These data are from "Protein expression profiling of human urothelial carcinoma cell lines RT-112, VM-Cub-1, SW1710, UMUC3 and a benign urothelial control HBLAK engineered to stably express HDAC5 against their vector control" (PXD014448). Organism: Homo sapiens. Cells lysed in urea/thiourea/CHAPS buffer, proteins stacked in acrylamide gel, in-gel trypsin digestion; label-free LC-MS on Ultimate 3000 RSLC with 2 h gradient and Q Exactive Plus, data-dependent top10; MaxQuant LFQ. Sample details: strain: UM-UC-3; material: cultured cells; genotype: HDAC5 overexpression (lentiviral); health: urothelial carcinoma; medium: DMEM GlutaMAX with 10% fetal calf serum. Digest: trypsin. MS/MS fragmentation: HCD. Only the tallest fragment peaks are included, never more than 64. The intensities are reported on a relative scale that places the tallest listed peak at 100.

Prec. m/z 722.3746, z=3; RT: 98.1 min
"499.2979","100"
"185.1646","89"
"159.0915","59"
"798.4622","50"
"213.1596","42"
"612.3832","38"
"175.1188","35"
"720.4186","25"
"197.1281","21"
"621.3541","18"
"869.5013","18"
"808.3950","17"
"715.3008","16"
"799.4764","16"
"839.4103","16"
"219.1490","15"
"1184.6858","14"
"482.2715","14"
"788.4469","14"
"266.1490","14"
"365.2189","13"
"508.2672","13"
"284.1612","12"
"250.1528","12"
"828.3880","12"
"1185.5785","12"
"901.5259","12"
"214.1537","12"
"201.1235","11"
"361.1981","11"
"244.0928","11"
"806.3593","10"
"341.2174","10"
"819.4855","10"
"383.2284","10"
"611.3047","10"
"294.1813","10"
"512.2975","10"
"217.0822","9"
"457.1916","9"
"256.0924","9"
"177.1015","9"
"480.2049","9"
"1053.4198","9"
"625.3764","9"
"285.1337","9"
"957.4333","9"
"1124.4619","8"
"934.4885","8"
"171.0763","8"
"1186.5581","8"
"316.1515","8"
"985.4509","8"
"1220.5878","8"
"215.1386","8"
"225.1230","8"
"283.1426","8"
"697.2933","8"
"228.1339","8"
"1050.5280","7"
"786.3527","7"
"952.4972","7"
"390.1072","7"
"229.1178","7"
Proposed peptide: VPSVPETELTDQAWLPAGVR [90%]
Calculated mass: 2164.1164 Da
Matched intensity: 46%
Bond coverage: 10 of 19
Taxon: Homo sapiens
Neutral mass: 2164.102 Da
Residues whose order the peaks leave open: V1-P2, P5-E8, T10-Q12, P16-V19
Fragment ions:
- y1, 175.1188
- y5, 499.2979
- y5 2+, 250.1528
- y6, 612.3832
- y7, 798.4622
- y8, 869.5013
- b2, 197.1281
- b3, 284.1612
- b4, 383.2284
- b8, 839.4103
- b9, 952.4972
- y5-NH3, 482.2715
- b3-H2O, 266.1490
- b4-H2O, 365.2189
- b9-H2O, 934.4885
- int LT, 215.1386
- int TD, 217.0822
- int AGV, 228.1339
- int DQ, 244.0928
- int PETE, 457.1916
- int PSVPET, 611.3047
- Imm-W, 159.0915